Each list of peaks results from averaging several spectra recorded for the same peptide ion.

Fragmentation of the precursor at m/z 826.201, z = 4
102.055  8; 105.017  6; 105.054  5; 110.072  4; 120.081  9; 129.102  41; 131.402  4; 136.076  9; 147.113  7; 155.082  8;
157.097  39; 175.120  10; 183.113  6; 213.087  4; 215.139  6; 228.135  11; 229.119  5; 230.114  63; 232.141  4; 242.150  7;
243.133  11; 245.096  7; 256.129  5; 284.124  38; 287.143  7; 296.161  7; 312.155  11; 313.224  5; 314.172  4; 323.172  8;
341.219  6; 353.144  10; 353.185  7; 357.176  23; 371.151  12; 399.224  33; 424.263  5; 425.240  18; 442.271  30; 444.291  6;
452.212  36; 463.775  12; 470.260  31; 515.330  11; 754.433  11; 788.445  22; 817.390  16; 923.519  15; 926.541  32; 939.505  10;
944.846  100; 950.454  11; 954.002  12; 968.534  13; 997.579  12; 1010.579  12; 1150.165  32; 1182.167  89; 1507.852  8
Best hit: GVELAPGESVPM[Oxidation]VGVVEKPKADVAPSNLAIVGR 90%
Molecular formula: C145H245N39O46S
Intensity explained: 70%
Order not shown by the fragments: G1-V2, E3-L4, P6-V10, P11-K18, P19-V23, P25-L28, I30-V31
Fragment ions: 944.846 is y28^3, 1182.167 is y23^2, 129.102 is a2, 157.097 is b2, 284.124 is int(PGE), 399.224 is b4, 926.541 is y9, 1150.165 is y23-CH4SO^2, 470.260 is b5, 442.271 is a5, 357.176 is int(ADVA), 788.445 is y23^3, 923.519 is y18-H2O^2, 968.534 is y29^3, 371.151 is int(PGES), 463.775 is y9^2, 997.579 is y10, 515.330 is y5, 754.433 is y15^2, 228.135 is int(NL), 243.133 is int(EL), 175.120 is y1, 155.082 is int(PG), 1507.852 is y15, 102.055 is imm(E), 245.096 is int(PM[Oxidation]), 296.161 is int(ELA-H2O), 341.219 is int(AIVG), 444.291 is y4, 215.139 is int(EL-CO), 229.119 is int(VE), 256.129 is int(APS), 314.172 is int(ELA), 232.141 is y2

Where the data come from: Organism(s): Escherichia coli. Which fragmentation method? HCD.